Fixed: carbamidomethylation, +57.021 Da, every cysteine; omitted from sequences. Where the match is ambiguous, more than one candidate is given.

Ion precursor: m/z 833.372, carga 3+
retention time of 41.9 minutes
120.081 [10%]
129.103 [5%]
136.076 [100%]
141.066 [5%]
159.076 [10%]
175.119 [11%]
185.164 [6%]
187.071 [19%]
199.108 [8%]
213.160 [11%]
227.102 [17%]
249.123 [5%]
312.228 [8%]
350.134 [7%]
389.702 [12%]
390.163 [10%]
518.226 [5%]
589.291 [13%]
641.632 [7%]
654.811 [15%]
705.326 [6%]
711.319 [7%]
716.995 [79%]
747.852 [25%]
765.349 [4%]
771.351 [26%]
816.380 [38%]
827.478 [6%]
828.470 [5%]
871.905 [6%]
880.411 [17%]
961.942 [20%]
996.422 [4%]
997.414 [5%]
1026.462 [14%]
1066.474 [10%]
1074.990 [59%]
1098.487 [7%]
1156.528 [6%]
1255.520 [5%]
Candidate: GEYPEYQHWMGLNDRLSSCR, 0.99
Modifications: only the fixed ones | Theoretical neutral mass: 2497.0903 Da | Bond coverage: 11 of 19 | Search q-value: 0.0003 | From protein: Gamma-crystallin S (CRYGS, P06504) | Residues: 65-84 | Organism: Bos taurus | Neutral mass: 2497.094 Da | Residues the ladder does not order: G1-E2, G11-D14, R15-C19
Labelled peaks:
120.081 [10%] "?"
129.103 [5%] "?"
136.076 [100%] "imm Y"
141.066 [5%] "?"
159.076 [10%] "a2"
175.119 [11%] "y1"
185.164 [6%] "?"
187.071 [19%] "b2"
199.108 [8%] "int. PE-CO"
213.160 [11%] "?"
227.102 [17%] "int. PE"
249.123 [5%] "?"
312.228 [8%] "?"
350.134 [7%] "b3"
389.702 [12%] "y6++"
390.163 [10%] "int. EYP"
518.226 [5%] "int. PEYQ"
589.291 [13%] "y10++"
641.632 [7%] "?"
654.811 [15%] "y11++"
705.326 [6%] "?"
711.319 [7%] "?"
716.995 [79%] "y17+++"
747.852 [25%] "y12++"
765.349 [4%] "?"
771.351 [26%] "y18+++"
816.380 [38%] "y13++"
827.478 [6%] "?"
828.470 [5%] "?"
871.905 [6%] "y14-NH3++"
880.411 [17%] "y14++"
961.942 [20%] "y15++"
996.422 [4%] "?"
997.414 [5%] "?"
1026.462 [14%] "y16++"
1066.474 [10%] "y17-NH3++"
1074.990 [59%] "y17++"
1098.487 [7%] "?"
1156.528 [6%] "y18++"
1255.520 [5%] "?"

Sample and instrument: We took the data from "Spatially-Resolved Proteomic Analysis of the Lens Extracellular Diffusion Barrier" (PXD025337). Organism of origin: Bos taurus. Proteins were proteolysed with trypsin. MS2 spectra: HCD, acquired on Q Exactive Plus.